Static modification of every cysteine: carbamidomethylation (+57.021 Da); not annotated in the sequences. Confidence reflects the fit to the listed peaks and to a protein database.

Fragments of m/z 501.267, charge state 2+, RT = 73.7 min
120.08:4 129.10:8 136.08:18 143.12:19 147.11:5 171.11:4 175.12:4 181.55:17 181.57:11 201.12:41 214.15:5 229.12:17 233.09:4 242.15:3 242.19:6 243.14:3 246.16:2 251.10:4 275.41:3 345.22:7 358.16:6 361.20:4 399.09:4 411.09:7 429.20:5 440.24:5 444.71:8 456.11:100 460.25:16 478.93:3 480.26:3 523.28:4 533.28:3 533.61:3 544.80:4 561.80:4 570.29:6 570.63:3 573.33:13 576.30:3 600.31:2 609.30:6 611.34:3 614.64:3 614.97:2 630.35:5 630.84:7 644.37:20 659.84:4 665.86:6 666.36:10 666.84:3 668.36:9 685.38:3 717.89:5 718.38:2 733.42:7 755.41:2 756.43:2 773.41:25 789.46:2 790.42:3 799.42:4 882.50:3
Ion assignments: y1+ at 175.12, y2+ at 246.16, y3+ at 345.22, y4+ at 460.25, y5+ at 573.33, y6+ at 644.37, y7+ at 773.41, b2+ at 229.12, b3+ at 358.16, b4+ at 429.20, y7-H2O+ at 755.41, a2+ at 201.12
Top candidate: DLEAIDVAR 0.99
Modifications: none | Elemental formula: C42H72N12O16 | Theoretical neutral mass: 1000.5189 Da | Share of listed intensity explained: 30% | Bonds covered: 7 of 8 | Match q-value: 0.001 | Protein match: ADP-ribosylhydrolase ARH1 (Adprh, P54923) | Neutral mass: 1000.519 Da | Peptide ends: one end was not made by the enzyme | Residues whose order the peaks leave open: D1-L2

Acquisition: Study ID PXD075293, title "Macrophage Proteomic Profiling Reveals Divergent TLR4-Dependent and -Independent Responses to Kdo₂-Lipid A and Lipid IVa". The sample was obtained from Mus musculus. Experimental condition: strain: immortalized bone-marrow-derived macrophages (iBMDM); material: cells; genotype: AOAH knockout; treatment: Pam3CSK4 priming then transfected Kdo2-lipid A (double stimulation); time: 6 h priming then 24 h transfection. Digestion was done with trypsin. The peptide ions were fragmented by HCD; the mass spectrometer was LTQ Orbitrap Elite.